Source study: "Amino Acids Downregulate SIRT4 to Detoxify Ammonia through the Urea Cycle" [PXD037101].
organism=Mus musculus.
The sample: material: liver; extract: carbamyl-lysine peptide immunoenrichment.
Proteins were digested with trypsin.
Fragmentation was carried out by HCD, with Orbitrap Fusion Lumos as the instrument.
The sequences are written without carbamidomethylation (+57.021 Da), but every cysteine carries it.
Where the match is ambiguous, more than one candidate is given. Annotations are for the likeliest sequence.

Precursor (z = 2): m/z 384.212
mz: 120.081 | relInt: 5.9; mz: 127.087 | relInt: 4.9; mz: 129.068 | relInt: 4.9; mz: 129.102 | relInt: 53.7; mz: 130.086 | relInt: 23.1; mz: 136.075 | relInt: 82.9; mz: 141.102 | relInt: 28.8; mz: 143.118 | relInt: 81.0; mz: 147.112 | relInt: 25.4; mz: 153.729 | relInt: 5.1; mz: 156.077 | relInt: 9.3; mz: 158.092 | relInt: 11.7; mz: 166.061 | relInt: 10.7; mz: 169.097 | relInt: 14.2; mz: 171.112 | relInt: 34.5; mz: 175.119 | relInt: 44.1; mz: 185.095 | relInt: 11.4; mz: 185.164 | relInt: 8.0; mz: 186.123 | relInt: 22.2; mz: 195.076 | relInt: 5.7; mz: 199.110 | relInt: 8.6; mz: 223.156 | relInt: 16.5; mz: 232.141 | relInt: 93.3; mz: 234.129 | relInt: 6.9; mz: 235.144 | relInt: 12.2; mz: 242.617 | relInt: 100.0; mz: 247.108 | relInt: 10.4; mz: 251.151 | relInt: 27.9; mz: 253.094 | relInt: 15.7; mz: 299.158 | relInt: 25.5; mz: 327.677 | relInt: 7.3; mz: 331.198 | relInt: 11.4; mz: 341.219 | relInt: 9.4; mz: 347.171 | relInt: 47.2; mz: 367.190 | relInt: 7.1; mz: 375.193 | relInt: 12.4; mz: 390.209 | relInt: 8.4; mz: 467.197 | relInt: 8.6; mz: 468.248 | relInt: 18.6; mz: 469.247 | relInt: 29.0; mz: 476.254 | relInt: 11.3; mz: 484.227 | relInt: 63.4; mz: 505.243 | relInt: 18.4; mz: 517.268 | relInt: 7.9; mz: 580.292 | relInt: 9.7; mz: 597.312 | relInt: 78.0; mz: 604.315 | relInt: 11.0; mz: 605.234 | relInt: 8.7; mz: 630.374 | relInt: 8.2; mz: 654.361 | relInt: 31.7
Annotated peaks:
- 175.119: y1 +R
- 232.141: y2 +G
- 347.171: y3 +D
- 484.227: y4 +H
- 242.617: y4²⁺
- 597.312: y5 +L
- 299.158: y5²⁺
- 171.112: b2 +AV
- 158.092: y1-NH3
- 467.197: y4-NH3
- 580.292: y5-NH3
- 143.118: a2
- 223.156: int(LH-CO)
- 251.151: int(LH)
- 253.094: int(HD)
Match: AVLHDGR
Confidence in the match: 95%
Close rivals: nothing close
PTMs: none
Calculated mass: 766.4086 Da
Explained intensity: 54%
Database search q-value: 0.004
Source protein: AarF domain-containing protein kinase 1 (Adck1, Q9D0L4)
Position in protein: 165-171
Protein's organism: Mus musculus
Observed mass: 766.409 Da